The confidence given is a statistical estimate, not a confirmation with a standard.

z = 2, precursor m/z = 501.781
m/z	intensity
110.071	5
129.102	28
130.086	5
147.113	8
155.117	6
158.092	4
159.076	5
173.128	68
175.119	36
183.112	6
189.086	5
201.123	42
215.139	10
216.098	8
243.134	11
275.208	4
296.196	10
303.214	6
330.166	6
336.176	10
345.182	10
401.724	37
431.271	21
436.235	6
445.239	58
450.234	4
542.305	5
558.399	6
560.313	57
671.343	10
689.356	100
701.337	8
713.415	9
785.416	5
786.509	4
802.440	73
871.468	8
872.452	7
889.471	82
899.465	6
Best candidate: LSLEEQKR - 0.99
Modifications: none
Chemical formula: C42H75N13O15
Calculated mass: 1001.5506 Da
Backbone bonds with an ion: 7 of 7
Order taken from the database: none
Matched peaks: y1-NH3 158.092 | a2 173.128 | y1 175.119 | b2-H2O 183.112 | b2 201.123 | internal-LE-CO 215.139 | internal-LE 243.134 | b3-H2O 296.196 | y2 303.214 | internal-SLE 330.166 | y5-H2O^2 336.176 | y5^2 345.182 | y6^2 401.724 | y3 431.271 | y7-H2O^2 436.235 | y7^2 445.239 | y4-H2O 542.305 | y4 560.313 | y5-H2O 671.343 | y5 689.356 | y6-NH3 785.416 | y6 802.440 | y7-H2O 871.468 | y7-NH3 872.452 | y7 889.471

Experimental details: The digesting enzyme was trypsin. The mass spectrometer used was Orbitrap Exploris 480, with HCD as the fragmentation method.